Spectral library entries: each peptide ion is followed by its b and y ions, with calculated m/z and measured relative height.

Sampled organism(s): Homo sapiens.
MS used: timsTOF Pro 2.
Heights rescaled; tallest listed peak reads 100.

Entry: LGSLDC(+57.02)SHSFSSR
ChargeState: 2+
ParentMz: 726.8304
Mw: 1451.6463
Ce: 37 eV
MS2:
(258.145 81) <b3>
(486.256 82) <b5>
(583.283 60) <y5>
(646.286 65) <b6>
(720.342 15) <y6>
(807.374 100) <y7>
(957.409 47) <b9>
(1082.432 45) <y9>
(1191.510 49) <b11>
(1195.516 29) <y10>
(1282.548 49) <y11>

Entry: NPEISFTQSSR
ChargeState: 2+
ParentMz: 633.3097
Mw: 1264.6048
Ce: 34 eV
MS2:
(212.103 44) <b2>
(262.151 46) <y2>
(341.146 43) <b3>
(349.183 34) <y3>
(454.230 66) <b4>
(477.242 42) <y4>
(578.289 100) <y5>
(725.358 38) <y6>
(812.390 69) <y7>
(917.436 21) <b8>
(925.474 40) <y8>
(1054.516 34) <y9>

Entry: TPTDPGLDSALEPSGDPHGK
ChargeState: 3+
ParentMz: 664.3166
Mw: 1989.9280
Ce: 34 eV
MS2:
(341.193 24) <y3>
(397.693 29) <y8²⁺>
(415.182 23) <b4>
(438.246 31) <y4>
(462.215 9) <y9²⁺>
(512.235 11) <b5>
(553.273 9) <y5>
(569.257 10) <b6>
(610.294 15) <y6>
(682.341 19) <b7>
(697.326 22) <y7>
(740.357 9) <y15²⁺>
(788.884 10) <y16²⁺>
(794.379 100) <y8>
(797.368 14) <b8>
(884.400 8) <b9>
(922.919 6) <b19²⁺>
(923.422 16) <y9>
(955.437 26) <b10>
(1036.506 9) <y10>
(1068.521 8) <b11>
(1194.575 4) <y12>
(1197.563 5) <b12>

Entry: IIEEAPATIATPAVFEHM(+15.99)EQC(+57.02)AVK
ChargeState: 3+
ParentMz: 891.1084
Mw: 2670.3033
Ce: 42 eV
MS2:
(227.175 27) <b2>
(356.218 46) <b3>
(477.249 26) <y4>
(485.261 100) <b4>
(509.726 30) <y8²⁺>
(556.298 98) <b5>
(605.308 16) <y5>
(653.350 15) <b6>
(724.388 15) <b7>
(734.350 18) <y6>
(781.361 22) <y13²⁺>
(825.435 61) <b8>
(831.884 27) <y14²⁺>
(867.403 49) <y15²⁺>
(881.386 23) <y7>
(923.945 34) <y16²⁺>
(974.469 20) <y17²⁺>
(1009.556 21) <b10>
(1009.987 43) <y18²⁺>
(1018.444 10) <y8>
(1058.514 94) <y19²⁺>
(1094.032 38) <y20²⁺>
(1110.604 6) <b11>
(1147.487 13) <y9>
(1158.554 27) <y21²⁺>
(1178.053 7) <b21²⁺>
(1223.075 23) <y22²⁺>
(1294.555 10) <y10>
(1561.714 13) <y13>
(1662.761 10) <y14>

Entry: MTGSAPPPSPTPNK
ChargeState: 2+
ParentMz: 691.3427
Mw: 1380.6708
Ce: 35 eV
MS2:
(377.149 64) <b4>
(448.186 84) <b5>
(556.309 84) <y5>
(837.446 46) <y8>
(934.499 44) <y9>
(1005.536 100) <y10>